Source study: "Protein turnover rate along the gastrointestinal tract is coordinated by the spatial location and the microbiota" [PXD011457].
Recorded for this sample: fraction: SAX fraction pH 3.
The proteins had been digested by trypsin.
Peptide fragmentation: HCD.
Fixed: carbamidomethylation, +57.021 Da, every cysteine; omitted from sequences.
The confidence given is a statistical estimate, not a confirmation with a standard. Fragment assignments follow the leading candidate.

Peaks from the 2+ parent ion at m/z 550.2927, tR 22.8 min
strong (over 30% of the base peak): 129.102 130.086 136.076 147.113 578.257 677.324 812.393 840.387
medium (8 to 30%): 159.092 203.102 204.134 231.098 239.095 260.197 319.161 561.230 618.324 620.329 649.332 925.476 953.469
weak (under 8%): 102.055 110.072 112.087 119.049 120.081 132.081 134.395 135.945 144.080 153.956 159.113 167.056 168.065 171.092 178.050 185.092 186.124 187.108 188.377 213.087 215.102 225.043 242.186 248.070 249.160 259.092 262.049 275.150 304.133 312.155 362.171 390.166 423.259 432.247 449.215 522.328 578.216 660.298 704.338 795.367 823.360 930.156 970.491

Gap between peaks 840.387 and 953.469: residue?
The gap equals 113.082 and corresponds to leucine or isoleucine (L/I), which has a residue mass of 113.084.

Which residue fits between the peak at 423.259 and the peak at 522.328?
Between the peaks lies a gap of 99.069, matching valine (V), for which the residue mass is 99.068.

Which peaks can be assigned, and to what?
- 147.113: y1
- 260.197: y2
- 423.259: y3
- 522.328: y4
- 449.215: b3
- 578.257: b4
- 677.324: b5
- 840.387: b6
- 953.469: b7
- 129.102: y1-H2O
- 130.086: y1-NH3
- 242.186: y2-H2O
- 561.230: b4-NH3
- 660.298: b5-NH3
- 823.360: b6-NH3
- 649.332: a5
- 812.393: a6
- 925.476: a7
- 231.098: internal EE-CO
- 259.092: internal EE
- 102.055: imm(E)
- 112.087: imm(R-NH3)
- 136.076: imm(Y)

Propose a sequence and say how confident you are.
RYEEVYLK [high]

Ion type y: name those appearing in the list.
y1, y2, y3 and y4.

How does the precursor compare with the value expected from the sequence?
Expected m/z 550.2928; deviation -0.1 ppm.

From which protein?
Retinoblastoma-associated protein (Rb1, P13405), residues 314 to 321.

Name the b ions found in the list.
b3, b4, b5, b6 and b7.